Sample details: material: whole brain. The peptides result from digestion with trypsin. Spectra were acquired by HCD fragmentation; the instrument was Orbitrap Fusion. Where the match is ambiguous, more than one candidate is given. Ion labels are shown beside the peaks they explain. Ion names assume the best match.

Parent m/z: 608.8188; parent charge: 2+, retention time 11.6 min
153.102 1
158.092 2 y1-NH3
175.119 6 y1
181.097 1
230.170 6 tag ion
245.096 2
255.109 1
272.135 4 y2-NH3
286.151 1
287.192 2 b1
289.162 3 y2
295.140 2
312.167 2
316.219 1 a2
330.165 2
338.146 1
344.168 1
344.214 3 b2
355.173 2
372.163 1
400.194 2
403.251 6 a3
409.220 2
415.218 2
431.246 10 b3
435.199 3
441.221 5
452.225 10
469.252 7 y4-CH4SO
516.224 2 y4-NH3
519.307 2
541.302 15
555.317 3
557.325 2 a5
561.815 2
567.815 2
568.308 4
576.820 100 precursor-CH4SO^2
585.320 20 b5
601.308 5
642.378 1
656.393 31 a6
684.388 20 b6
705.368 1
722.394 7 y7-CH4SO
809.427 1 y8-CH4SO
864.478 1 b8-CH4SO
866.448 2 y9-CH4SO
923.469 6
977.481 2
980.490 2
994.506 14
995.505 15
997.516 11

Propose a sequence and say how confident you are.
[TMT6plex]-GGSPGVPM[Oxidation]NR
Assignment confidence: 99%

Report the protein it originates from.
Monofunctional C1-tetrahydrofolate synthase, mitochondrial (Mthfd1l, B2GUZ3), residues 301 to 310.

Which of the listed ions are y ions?
y1 and y2.

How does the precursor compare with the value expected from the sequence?
Error in ppm: -0.2 (calculated m/z 608.8189).